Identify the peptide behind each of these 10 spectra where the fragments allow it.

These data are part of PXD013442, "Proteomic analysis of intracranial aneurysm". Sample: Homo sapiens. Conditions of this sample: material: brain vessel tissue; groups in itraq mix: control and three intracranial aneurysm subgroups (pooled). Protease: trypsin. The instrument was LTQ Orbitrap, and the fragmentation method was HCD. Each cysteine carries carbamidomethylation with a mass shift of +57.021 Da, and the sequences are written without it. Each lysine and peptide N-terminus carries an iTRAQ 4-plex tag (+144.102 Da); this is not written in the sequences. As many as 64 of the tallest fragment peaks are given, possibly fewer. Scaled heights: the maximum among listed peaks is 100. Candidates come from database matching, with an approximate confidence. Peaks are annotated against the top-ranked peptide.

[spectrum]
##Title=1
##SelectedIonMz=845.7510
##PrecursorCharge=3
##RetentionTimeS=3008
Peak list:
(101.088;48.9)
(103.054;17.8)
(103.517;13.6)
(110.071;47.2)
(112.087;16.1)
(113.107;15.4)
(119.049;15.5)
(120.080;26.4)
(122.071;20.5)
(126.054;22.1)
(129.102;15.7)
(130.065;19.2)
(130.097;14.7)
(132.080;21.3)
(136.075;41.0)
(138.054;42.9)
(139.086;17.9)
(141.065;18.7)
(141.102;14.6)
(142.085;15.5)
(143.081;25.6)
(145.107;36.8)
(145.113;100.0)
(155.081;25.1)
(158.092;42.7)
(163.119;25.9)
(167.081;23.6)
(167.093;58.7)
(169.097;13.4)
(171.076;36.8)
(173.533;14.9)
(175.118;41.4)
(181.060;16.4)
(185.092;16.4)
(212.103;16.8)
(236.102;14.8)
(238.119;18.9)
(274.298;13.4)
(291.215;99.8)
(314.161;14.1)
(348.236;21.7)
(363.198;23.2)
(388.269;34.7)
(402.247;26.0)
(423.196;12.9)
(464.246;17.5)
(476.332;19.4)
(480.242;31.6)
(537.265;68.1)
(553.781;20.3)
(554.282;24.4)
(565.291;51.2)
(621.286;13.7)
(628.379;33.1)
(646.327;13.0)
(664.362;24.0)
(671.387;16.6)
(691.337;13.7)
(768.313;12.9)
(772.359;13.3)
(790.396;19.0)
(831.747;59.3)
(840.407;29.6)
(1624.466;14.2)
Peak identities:
- 112.087: imm(R-NH3)
- 120.080: imm(F)
- 136.075: imm(Y)
- 145.107: whole tag
- 158.092: y1-NH3
- 175.118: y1
- 212.103: internal-GGP
- 363.198: y3
- 464.246: y4
- 480.242: b3
- 537.265: b4
- 553.781: b10++
- 554.282: b10++ 13C
- 565.291: y5
- 664.362: y6
- 691.337: b6
Potential peptides: {"MFGGPGTASRPSSSRSYVTTSTR picked at isotope +1": 0.90}
Chemical formula: C103[13C]3H172N33[15N]O36S
Monoisotopic mass: 2533.2465 Da
Share of listed intensity explained: 29%
Source protein: Vimentin (VIM, P08670)

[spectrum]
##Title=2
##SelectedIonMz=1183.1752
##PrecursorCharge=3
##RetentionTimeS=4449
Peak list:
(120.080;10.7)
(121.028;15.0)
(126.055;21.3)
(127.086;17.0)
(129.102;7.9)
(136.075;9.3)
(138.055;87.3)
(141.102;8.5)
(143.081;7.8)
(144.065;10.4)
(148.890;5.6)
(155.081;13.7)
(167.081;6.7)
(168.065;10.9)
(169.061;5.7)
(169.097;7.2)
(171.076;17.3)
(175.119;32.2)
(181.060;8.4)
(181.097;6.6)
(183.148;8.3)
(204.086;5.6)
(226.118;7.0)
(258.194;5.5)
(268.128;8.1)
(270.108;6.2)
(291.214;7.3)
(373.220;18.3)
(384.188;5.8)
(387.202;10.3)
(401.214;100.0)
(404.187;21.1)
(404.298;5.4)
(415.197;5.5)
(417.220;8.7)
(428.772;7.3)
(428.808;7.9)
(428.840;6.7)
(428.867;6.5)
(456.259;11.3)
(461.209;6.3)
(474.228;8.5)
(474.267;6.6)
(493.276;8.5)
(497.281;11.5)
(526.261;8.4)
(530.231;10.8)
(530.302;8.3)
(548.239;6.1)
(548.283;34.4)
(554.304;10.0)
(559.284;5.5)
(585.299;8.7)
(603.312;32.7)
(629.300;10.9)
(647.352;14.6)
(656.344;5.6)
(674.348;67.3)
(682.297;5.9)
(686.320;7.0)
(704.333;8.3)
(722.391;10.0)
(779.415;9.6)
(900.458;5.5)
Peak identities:
- 120.080: imm(F)
- 127.086: internal-GP-CO
- 136.075: imm(Y)
- 141.102: internal-AP-CO
- 155.081: internal-GP
- 169.097: internal-AP
- 175.119: y1
- 258.194: b1
- 270.108: internal-PGD
- 373.220: b2
- 384.188: y3-NH3
- 401.214: y3
- 456.259: b3-H2O
- 474.267: b3
- 548.283: y4
- 585.299: b4-H2O
- 603.312: b4
- 647.352: y5
- 674.348: b5
Potential peptides: {"LDTEAPYCGPSSYN[+0.9840]QGQESGAGCGPGDVFPER": 0.45, "LDTEAPYCGPSSYNQGQESGAGCGPGDVFPER picked at isotope +1": 0.20, "LDTEAPYCGPSSYNQGQ[+0.9840]ESGAGCGPGDVFPER": 0.10, "LDTEAPYCGPSSYNQ[+0.9840]GQESGAGCGPGDVFPER": 0.10}
The extra dalton could be deamidation or an isotope peak.
Source protein: Keratinocyte proline-rich protein (KPRP, Q5T749)

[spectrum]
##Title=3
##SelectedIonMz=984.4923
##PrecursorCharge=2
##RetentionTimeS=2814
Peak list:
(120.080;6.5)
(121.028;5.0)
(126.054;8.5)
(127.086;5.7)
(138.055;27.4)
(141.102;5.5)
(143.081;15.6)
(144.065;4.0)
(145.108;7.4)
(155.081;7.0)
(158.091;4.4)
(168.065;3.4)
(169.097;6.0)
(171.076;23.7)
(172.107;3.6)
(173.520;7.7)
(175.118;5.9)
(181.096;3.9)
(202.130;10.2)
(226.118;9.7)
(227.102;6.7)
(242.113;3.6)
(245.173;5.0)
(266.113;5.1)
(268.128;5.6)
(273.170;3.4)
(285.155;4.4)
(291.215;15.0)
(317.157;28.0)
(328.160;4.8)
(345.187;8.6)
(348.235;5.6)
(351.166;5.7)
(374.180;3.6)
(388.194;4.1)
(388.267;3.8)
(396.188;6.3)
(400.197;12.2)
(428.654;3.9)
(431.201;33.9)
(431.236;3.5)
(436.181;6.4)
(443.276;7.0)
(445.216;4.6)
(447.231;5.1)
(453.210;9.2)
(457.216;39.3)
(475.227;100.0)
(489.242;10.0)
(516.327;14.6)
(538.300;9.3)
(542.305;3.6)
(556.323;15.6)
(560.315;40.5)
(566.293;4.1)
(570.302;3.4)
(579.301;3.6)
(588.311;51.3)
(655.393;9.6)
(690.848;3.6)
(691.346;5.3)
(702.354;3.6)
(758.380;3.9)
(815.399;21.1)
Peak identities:
- 127.086: internal-GP-CO
- 143.081: internal-P[+15.9949]G-CO
- 145.108: whole tag
- 155.081: internal-GP
- 158.091: y1-NH3
- 171.076: internal-P[+15.9949]G
- 175.118: y1
- 202.130: b1
- 226.118: internal-PQ
- 268.128: internal-P[+15.9949]GP
- 317.157: b2
- 328.160: y3-NH3
- 345.187: y3
- 396.188: internal-P[+15.9949]GPQ
- 400.197: b3-H2O
- 447.231: a4
- 453.210: internal-P[+15.9949]GPQG
- 457.216: b4-H2O
- 475.227: b4
- 489.242: y5
- 560.315: a5
- 566.293: internal-P[+15.9949]GPQGI
- 570.302: b5-H2O
- 588.311: b5
- 690.848: y15++
- 691.346: y15++ 13C
- 702.354: y8
- 758.380: b7
- 815.399: y9
Potential peptides: {"GDTGLP[+15.9949]GPQGIP[+15.9949]GGVGSP[+15.9949]GR": 0.60, "GDTGLP[+15.9949]GPQGIP[+15.9949]GVGGSP[+15.9949]GR": 0.05, "something else": 0.35}
These differ by one swap of neighbours.

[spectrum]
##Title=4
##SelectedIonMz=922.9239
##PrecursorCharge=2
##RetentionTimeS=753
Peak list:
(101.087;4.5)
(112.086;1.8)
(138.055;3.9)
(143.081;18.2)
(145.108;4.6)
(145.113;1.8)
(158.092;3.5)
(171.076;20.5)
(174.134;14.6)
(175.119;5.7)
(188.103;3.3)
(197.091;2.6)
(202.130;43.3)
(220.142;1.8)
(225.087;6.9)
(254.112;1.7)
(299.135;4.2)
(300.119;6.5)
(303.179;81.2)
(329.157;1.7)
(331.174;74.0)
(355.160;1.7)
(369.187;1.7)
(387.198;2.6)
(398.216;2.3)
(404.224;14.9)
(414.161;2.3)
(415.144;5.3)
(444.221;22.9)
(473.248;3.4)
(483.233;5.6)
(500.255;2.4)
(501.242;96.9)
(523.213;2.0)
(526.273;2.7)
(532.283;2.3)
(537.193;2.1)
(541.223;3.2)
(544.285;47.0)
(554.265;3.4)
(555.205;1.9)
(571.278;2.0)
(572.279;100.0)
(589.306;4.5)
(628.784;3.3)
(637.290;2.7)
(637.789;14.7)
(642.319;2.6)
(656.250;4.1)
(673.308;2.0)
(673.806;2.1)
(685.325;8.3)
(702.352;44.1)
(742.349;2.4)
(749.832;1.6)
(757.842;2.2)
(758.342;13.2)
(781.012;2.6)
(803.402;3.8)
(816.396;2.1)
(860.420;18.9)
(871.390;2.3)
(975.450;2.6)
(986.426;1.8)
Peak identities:
- 112.086: imm(R-NH3)
- 143.081: internal-P[+15.9949]G-CO
- 145.108: whole tag
- 158.092: y1-NH3
- 171.076: internal-P[+15.9949]G
- 174.134: a1
- 175.119: y1
- 202.130: b1
- 299.135: internal-P[+15.9949]GQ
- 300.119: internal-EP[+15.9949]G
- 303.179: y3
- 331.174: b2
- 355.160: internal-P[+15.9949]GAP[+15.9949]
- 387.198: y4-NH3
- 404.224: y4
- 414.161: internal-P[+15.9949]GEN
- 444.221: b3
- 473.248: a4
- 483.233: b4-H2O
- 501.242: b4
- 532.283: y5
- 541.223: internal-P[+15.9949]GAP[+15.9949]GE
- 544.285: a5
- 554.265: b5-H2O
- 572.279: b5
- 589.306: y6
- 628.784: y13-NH3++
- 637.290: y13++
- 685.325: b6
- 702.352: y7
- 742.349: b7
- 757.842: y16++
- 803.402: y8
- 860.420: y9
- 871.390: b8
Potential peptides: {"GEP[+15.9949]GAP[+15.9949]GENGTP[+15.9949]GQTGAR": 0.75, "something else": 0.25}

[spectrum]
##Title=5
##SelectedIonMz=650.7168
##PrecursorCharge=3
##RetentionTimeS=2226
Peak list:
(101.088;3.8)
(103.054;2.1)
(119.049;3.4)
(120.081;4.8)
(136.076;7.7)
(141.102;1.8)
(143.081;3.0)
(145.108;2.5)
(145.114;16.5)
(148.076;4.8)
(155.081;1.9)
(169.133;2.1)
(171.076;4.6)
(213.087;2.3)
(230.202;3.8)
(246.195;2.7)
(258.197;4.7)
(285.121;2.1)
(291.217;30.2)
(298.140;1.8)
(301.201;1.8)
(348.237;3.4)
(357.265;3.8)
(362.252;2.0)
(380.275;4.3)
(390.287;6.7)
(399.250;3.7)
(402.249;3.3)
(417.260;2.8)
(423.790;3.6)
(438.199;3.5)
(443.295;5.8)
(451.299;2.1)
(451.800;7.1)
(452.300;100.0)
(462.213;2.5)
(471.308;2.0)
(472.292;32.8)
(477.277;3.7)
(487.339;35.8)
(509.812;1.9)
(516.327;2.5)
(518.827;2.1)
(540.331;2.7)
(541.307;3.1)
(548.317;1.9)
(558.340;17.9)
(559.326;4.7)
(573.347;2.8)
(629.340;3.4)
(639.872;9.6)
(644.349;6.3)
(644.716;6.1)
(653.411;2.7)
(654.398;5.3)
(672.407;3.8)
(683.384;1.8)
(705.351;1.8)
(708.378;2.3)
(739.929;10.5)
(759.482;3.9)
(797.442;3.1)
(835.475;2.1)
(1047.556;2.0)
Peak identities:
- 136.076: imm(Y)
- 213.087: internal-PD
- 230.202: a1
- 258.197: b1
- 291.217: y1
- 357.265: b2
- 380.275: y4++
- 390.287: y2
- 399.250: internal-GSK-H2O
- 417.260: internal-GSK
- 423.790: y5++
- 443.295: y6-H2O++
- 452.300: y6++
- 472.292: b3
- 487.339: y3
- 509.812: y7++
- 541.307: b4-H2O
- 558.340: y8++
- 559.326: b4
- 629.340: internal-PDGSK
- 639.872: y9++
- 644.716: precursor-H2O+++
- 654.398: b5-H2O
- 672.407: b5
- 739.929: y11++
- 797.442: y12++
- 835.475: b6
- 1047.556: b8
Potential peptides: {"LVN[+0.9840]SLYPDGSKPVK": 0.99}
Chemical formula: C81[13C]9H148N19[15N]3O25
Monoisotopic mass: 1949.1199 Da
Mass error: +4.4 ppm
Share of listed intensity explained: 73%
Source protein: Transgelin (TAGLN, Q01995)

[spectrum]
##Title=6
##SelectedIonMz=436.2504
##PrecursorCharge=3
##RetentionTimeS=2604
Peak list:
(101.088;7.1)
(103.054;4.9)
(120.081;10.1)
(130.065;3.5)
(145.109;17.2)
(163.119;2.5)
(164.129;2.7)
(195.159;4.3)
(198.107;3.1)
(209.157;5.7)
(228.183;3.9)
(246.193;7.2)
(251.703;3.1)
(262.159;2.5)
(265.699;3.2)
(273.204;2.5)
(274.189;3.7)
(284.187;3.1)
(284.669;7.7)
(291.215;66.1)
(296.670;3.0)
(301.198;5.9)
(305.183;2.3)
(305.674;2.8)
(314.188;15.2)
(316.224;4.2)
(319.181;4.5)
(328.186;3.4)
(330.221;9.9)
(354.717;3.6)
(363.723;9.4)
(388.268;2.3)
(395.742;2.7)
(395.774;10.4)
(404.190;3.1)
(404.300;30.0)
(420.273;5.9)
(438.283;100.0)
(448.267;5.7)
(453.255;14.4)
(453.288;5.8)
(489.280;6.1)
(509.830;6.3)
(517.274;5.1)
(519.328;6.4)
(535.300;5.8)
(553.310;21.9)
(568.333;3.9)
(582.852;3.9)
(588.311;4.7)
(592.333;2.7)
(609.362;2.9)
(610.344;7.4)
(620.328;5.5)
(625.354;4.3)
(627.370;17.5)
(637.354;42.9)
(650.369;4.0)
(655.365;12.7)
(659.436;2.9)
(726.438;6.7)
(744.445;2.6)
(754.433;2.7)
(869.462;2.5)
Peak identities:
- 120.081: imm(F)
- 145.109: whole tag
- 273.204: y1-H2O
- 274.189: y1-NH3
- 284.669: b4++
- 291.215: y1
- 319.181: b5-H2O++
- 328.186: b5++
- 420.273: y2-H2O
- 438.283: y2
- 535.300: y3-H2O
- 553.310: y3
- 568.333: b4
- 627.370: a5
- 637.354: b5-H2O
- 655.365: b5
- 726.438: a6
- 754.433: b6
- 869.462: b7
Potential peptides: {"RLD[-18.0106]GSVDFK": 0.85, "something else": 0.15}
Chemical formula: C53[13C]6H95N15[15N]2O16
Monoisotopic mass: 1305.7285 Da
Mass error: +0.7 ppm
Share of listed intensity explained: 57%
Source protein: Fibrinogen gamma chain (FGG, P02679)

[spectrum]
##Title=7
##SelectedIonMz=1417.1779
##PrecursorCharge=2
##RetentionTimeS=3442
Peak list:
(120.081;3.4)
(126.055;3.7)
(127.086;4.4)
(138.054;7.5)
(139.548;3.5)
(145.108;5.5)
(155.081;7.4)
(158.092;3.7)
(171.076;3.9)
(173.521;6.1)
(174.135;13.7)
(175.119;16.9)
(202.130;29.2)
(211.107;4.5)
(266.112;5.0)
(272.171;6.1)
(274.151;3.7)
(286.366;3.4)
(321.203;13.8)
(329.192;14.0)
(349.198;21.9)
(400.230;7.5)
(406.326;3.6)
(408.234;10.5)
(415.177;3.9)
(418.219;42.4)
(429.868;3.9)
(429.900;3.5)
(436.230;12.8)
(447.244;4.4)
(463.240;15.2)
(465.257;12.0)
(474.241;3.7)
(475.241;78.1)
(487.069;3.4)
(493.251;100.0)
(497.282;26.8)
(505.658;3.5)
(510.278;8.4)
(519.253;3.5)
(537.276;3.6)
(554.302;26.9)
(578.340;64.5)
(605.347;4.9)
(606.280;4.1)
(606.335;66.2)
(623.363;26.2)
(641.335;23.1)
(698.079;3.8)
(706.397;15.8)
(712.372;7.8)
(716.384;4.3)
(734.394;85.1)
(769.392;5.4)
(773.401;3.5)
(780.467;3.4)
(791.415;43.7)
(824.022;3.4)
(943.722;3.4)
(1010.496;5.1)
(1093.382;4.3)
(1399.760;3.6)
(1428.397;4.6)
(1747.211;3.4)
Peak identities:
- 120.081: imm(F)
- 127.086: internal-GP-CO
- 145.108: whole tag
- 155.081: internal-GP
- 158.092: y1-NH3
- 171.076: internal-P[+15.9949]G
- 174.135: a1
- 175.119: y1
- 202.130: b1
- 211.107: internal-PP[+15.9949]
- 272.171: y2
- 321.203: a2
- 329.192: y3
- 349.198: b2
- 400.230: y4
- 408.234: a3
- 418.219: b3-H2O
- 436.230: b3
- 465.257: a4
- 475.241: b4-H2O
- 493.251: b4
- 497.282: y5
- 519.253: internal-PP[+15.9949]GPPG
- 537.276: y6-NH3
- 554.302: y6
- 578.340: a5
- 606.335: b5
- 641.335: y7
- 706.397: a6
- 712.372: y8
- 716.384: b6-H2O
- 734.394: b6
- 769.392: y9
- 773.401: b7-H2O
- 791.415: b7
- 1010.496: y12
Potential peptides: {"GFSGLQGPP[+15.9949]GPPGSP[+15.9949]GEQGPSGASGPAGPR": 0.20, "GFSGLQGPPGPP[+15.9949]GSP[+15.9949]GEQGPSGASGPAGPR": 0.20, "GFSGLQGPP[+15.9949]GPP[+15.9949]GSPGEQGPSGASGPAGPR": 0.20, "something else": 0.40}
Localization is not certain.

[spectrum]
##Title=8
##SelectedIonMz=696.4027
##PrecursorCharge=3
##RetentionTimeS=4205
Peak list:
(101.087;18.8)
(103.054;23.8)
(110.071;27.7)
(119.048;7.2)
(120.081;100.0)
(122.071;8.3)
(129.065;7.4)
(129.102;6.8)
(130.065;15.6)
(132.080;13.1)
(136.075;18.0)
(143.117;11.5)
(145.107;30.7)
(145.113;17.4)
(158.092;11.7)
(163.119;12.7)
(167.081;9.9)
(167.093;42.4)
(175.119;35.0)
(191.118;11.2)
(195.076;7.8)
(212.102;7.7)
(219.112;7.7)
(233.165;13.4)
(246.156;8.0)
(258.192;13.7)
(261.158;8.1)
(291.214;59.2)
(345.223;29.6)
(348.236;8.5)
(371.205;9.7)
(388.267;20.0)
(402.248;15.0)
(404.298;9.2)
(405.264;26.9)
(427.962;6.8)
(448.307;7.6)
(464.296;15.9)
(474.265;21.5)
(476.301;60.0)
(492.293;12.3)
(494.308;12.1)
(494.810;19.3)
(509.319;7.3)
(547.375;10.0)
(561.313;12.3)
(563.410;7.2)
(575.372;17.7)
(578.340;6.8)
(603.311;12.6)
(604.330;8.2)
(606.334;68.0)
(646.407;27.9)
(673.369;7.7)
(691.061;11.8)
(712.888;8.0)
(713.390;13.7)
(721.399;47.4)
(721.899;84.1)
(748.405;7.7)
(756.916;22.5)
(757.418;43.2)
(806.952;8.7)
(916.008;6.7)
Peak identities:
- 120.081: imm(F)
- 158.092: y1-NH3
- 175.119: y1
- 258.192: b1
- 345.223: y3
- 405.264: b2
- 448.307: a3
- 474.265: y4
- 476.301: b3
- 547.375: a4
- 575.372: b4
- 603.311: y5
- 646.407: b5
- 712.888: y11-NH3++
- 713.390: y11-NH3++ 13C
- 721.399: y11++
- 748.405: y12-NH3++
- 756.916: y12++
Potential peptides: {"LFAVAPNQNLKEQ[+0.9840]GLR": 0.85, "LFAVAPNQN[+0.9840]LKEQGLR": 0.05}
Localization is not certain.
Chemical formula: C88[13C]6H155N25[15N]2O26
Monoisotopic mass: 2086.1779 Da
Mass error: +4.0 ppm
Share of listed intensity explained: 37%
Source protein: Collagen alpha-2(VI) chain (COL6A2, P12110)

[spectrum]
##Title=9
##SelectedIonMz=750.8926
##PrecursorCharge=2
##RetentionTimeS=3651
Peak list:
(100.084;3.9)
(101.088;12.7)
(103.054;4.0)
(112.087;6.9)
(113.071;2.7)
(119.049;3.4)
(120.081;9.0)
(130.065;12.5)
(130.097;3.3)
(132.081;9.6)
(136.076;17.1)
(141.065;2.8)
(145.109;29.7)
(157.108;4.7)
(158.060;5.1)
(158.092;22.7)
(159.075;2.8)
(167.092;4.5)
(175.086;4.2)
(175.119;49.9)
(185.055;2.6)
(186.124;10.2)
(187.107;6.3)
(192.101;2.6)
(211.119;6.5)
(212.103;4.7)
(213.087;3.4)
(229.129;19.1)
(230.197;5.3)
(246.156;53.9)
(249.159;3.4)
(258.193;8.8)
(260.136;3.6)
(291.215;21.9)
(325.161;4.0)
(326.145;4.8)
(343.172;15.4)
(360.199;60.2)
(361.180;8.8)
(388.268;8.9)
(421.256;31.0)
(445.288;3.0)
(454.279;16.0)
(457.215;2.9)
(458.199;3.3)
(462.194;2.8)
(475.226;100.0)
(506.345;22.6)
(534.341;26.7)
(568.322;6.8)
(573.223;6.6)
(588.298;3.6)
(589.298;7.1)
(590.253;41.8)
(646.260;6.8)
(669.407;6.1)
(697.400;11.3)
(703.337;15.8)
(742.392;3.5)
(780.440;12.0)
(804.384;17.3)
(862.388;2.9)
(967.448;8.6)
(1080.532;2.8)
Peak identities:
- 112.087: imm(R-NH3)
- 136.076: imm(Y)
- 145.109: whole tag
- 157.108: y1-H2O
- 158.092: y1-NH3
- 175.119: y1
- 229.129: y2-NH3
- 230.197: a1
- 246.156: y2
- 258.193: b1
- 343.172: y3-NH3
- 360.199: y3
- 421.256: b2
- 457.215: y4-H2O
- 458.199: y4-NH3
- 475.226: y4
- 506.345: a3
- 534.341: b3
- 573.223: y5-NH3
- 590.253: y5
- 669.407: a4
- 697.400: b4
- 703.337: y6
- 780.440: b5-H2O
- 804.384: y7
- 967.448: y8
- 1080.532: y9
Potential peptides: {"IYLYTLN[+0.9840]DNAR": 0.99}
Chemical formula: C65[13C]3H105N16[15N]O21
Monoisotopic mass: 1499.7742 Da
Mass error: -2.4 ppm
Share of listed intensity explained: 73%
Source protein: Fibronectin (FN1, P02751)

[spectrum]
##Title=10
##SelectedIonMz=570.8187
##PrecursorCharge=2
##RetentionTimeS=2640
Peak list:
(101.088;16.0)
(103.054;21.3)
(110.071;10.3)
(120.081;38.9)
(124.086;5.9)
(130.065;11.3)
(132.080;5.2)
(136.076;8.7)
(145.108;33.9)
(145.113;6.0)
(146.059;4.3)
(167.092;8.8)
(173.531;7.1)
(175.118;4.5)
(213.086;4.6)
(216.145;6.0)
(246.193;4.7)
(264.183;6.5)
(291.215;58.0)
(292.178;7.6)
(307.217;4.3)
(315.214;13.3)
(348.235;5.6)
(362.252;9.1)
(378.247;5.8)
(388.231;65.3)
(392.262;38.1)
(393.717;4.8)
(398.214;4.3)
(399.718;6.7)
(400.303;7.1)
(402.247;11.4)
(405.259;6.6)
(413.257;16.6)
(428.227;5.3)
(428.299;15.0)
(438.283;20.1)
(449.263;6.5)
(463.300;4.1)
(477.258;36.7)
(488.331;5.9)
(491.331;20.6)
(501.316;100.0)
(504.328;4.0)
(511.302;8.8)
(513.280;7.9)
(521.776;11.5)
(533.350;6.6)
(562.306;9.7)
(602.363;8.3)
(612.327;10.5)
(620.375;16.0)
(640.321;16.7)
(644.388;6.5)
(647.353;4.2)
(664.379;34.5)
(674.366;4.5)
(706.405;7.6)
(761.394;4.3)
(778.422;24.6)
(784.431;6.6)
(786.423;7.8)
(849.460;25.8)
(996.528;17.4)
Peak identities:
- 120.081: imm(F)
- 136.076: imm(Y)
- 145.108: whole tag
- 264.183: a1
- 291.215: y1
- 292.178: b1
- 388.231: y2
- 449.263: a3
- 477.258: b3
- 501.316: y3
- 562.306: precursor-NH3++
- 612.327: a4
- 640.321: b4
- 647.353: y4-NH3
- 664.379: y4
- 761.394: y5-NH3
- 778.422: y5
- 849.460: y6
Potential peptides: {"FANYID[-18.0106]K": 0.90}
Chemical formula: C49[13C]6H81N11[15N]2O13
Monoisotopic mass: 1139.6219 Da
Mass error: +0.8 ppm
Share of listed intensity explained: 53%
Source protein: Vimentin (VIM, P08670)